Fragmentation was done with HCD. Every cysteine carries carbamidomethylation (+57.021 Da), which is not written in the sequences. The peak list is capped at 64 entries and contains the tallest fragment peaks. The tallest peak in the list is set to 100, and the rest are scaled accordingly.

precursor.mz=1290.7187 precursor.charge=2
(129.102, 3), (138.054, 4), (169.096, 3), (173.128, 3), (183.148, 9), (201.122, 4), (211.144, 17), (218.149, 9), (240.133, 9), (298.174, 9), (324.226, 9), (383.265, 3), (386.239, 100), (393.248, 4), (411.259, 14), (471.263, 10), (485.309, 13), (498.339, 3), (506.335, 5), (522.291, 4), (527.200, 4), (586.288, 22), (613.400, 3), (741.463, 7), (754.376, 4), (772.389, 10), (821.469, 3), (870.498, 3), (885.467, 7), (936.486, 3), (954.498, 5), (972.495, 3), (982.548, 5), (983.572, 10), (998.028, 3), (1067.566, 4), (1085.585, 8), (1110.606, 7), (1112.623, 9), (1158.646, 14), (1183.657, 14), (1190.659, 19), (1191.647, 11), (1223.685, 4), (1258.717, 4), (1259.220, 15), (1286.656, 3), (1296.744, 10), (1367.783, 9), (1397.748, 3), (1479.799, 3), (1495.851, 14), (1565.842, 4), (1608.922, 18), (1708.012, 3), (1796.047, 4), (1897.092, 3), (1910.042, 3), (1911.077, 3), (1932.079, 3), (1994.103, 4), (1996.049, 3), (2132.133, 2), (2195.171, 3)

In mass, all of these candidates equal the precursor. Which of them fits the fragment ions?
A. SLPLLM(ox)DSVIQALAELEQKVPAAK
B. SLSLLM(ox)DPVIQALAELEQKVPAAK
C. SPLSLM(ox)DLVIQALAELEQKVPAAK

Answer: A (SLPLLM(ox)DSVIQALAELEQKVPAAK). The b and y ion matches total 23 for A, 20 for B and 19 for C.

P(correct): 99%
Explained peaks: 129.10 y1-H2O | 169.10 PA internal | 173.13 a2 | 183.15 LP-CO internal | 201.12 b2 | 211.14 LP internal | 218.15 y2 | 240.13 PAA internal | 298.17 b3 | 324.23 LPL internal | 383.27 a4 | 386.24 y4 | 393.25 b4-H2O | 411.26 b4 | 471.26 PLLM(ox) internal | 485.31 y5 | 506.34 b5-H2O | 586.29 PLLM(ox)D internal | 613.40 y6 | 741.46 y7 | 870.50 y8 | 954.50 b9-H2O | 972.50 b9 | 983.57 y9 | 1067.57 b10-H2O | 1085.59 b10 | 1112.62 y10 | 1183.66 y11 | 1190.66 y22++ | 1258.72 precursor-CH4SO++ | 1296.74 y12 | 1367.78 y13 | 1397.75 b13 | 1495.85 y14 | 1608.92 y15 | 1708.01 y16 | 1910.04 y18 | 2195.17 b20